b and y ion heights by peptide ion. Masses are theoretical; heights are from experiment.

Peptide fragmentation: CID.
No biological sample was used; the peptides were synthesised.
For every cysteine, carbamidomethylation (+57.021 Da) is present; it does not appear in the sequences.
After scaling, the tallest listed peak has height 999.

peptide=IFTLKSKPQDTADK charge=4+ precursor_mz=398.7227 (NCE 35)
(147.11,11) [y_1]
(167.09,1) [y_3^2]
(217.62,1) [y_4^2]
(261.16,12) [b_2]
(262.14,4) [y_2]
(273.51,1) [b_7^3]
(301.49,1) [y_8^3]
(302.20,2) [b_5^2]
(305.86,1) [b_8^3]
(330.50,1) [y_9^3]
(333.18,5) [y_3]
(339.16,1) [y_6^2]
(348.55,1) [b_9^3]
(362.21,7) [b_3]
(386.89,7) [b_10^3]
(387.69,11) [y_7^2]
(410.89,7) [y_11^3]
(420.57,2) [b_11^3]
(434.22,8) [y_4]
(444.58,145) [y_12^3]
(451.73,2) [y_8^2]
(458.29,1) [b_8^2]
(475.29,2) [b_4]
(493.60,999) [y_13^3]
(495.25,36) [y_9^2]
(522.32,3) [b_9^2]
(549.25,3) [y_5]
(559.30,17) [y_10^2]
(579.83,1) [b_10^2]
(603.39,1) [b_5]
(615.84,12) [y_11^2]
(665.87,8) [b_12^2]
(666.36,8) [y_12^2]
(677.31,1) [y_6]
(774.36,5) [y_7]
(902.46,1) [y_8]
(989.49,1) [y_9]
(1158.65,1) [b_10]

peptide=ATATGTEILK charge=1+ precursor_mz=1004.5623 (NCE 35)
(345.18,64) [b_4]
(373.28,349) [y_3]
(402.20,25) [b_5]
(502.32,434) [y_4]
(503.25,82) [b_6]
(603.37,218) [y_5]
(632.29,376) [b_7]
(660.39,549) [y_6]
(745.37,737) [b_8]
(761.44,999) [y_7]
(832.48,711) [y_8]
(858.46,427) [b_9]
(933.53,131) [y_9]

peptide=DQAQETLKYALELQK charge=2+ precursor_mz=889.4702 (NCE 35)
(275.17,32) [y_2]
(315.13,73) [b_3]
(388.26,276) [y_3]
(443.19,54) [b_4]
(517.30,132) [y_4]
(572.23,107) [b_5]
(603.86,5) [y_10^2]
(630.38,180) [y_5]
(631.32,98) [b_11^2]
(668.38,41) [y_11^2]
(673.28,93) [b_6]
(695.85,56) [b_12^2]
(701.42,289) [y_6]
(732.41,188) [y_12^2]
(752.39,55) [b_13^2]
(767.93,800) [y_13^2]
(786.36,195) [b_7]
(816.42,28) [b_14^2]
(831.96,999) [y_14^2]
(864.48,550) [y_7]
(914.46,49) [b_8]
(992.58,378) [y_8]
(1077.52,266) [b_9]
(1105.66,298) [y_9]
(1148.56,239) [b_10]
(1206.71,469) [y_10]
(1261.64,194) [b_11]
(1335.75,262) [y_11]
(1390.68,409) [b_12]
(1463.81,57) [y_12]
(1503.77,177) [b_13]
(1534.85,89) [y_13]
(1631.83,54) [b_14]

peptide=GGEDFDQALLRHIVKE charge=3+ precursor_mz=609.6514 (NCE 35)
(188.12,1) [y_3^2]
(244.09,44) [b_3]
(276.16,41) [y_2]
(313.19,12) [y_5^2]
(359.12,72) [b_4]
(375.22,39) [y_3]
(391.24,38) [y_6^2]
(447.78,60) [y_7^2]
(488.31,52) [y_4]
(506.19,73) [b_5]
(539.84,79) [y_9^2]
(601.79,1) [b_11^2]
(603.87,1) [y_10^2]
(621.22,25) [b_6]
(625.37,40) [y_5]
(661.38,544) [y_11^2]
(670.32,35) [b_12^2]
(726.87,75) [b_13^2]
(734.92,568) [y_12^2]
(749.27,8) [b_7]
(776.40,77) [b_14^2]
(781.47,11) [y_6]
(792.43,999) [y_13^2]
(820.31,10) [b_8]
(840.45,263) [b_15^2]
(856.95,228) [y_14^2]
(885.46,10) [y_15^2]
(894.55,8) [y_7]
(933.39,8) [b_9]
(1007.64,5) [y_8]
(1046.48,19) [b_10]
(1078.67,3) [y_9]
(1202.58,4) [b_11]
(1206.73,1) [y_10]
(1321.76,1) [y_11]
(1339.64,2) [b_12]
(1452.72,1) [b_13]
(1551.79,1) [b_14]

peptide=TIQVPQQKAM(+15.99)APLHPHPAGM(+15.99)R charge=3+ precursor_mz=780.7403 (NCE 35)
(274.14,6) [y_5^2]
(322.15,4) [y_2]
(343.20,136) [b_3]
(379.18,12) [y_3]
(391.19,31) [y_7^2]
(442.27,61) [b_4]
(450.21,16) [y_4]
(459.72,43) [y_8^2]
(462.27,9) [b_8^2]
(516.26,26) [y_9^2]
(539.32,14) [b_5]
(547.27,104) [y_5]
(564.79,46) [y_10^2]
(571.31,11) [b_10^2]
(600.31,21) [y_11^2]
(606.82,34) [b_11^2]
(655.35,15) [b_12^2]
(673.83,60) [y_12^2]
(684.32,31) [y_6]
(709.35,122) [y_13^2]
(711.89,14) [b_13^2]
(773.39,56) [y_14^2]
(795.44,6) [b_7]
(828.95,32) [b_15^2]
(837.42,16) [y_15^2]
(897.48,57) [b_16^2]
(901.45,18) [y_16^2]
(918.44,602) [y_8]
(923.53,14) [b_8]
(949.98,999) [y_17^2]
(981.52,25) [b_18^2]
(994.57,16) [b_9]
(999.51,136) [y_18^2]
(1031.52,63) [y_9]
(1083.55,22) [b_20^2]
(1120.08,31) [y_20^2]
(1128.57,24) [y_10]
(1141.60,25) [b_10]
(1199.61,9) [y_11]
(1212.64,27) [b_11]
(1309.69,4) [b_12]
(1346.65,7) [y_12]
(1417.68,4) [y_13]
(1422.78,10) [b_13]
(1545.78,3) [y_14]
(1559.84,10) [b_14]
(1801.89,1) [y_16]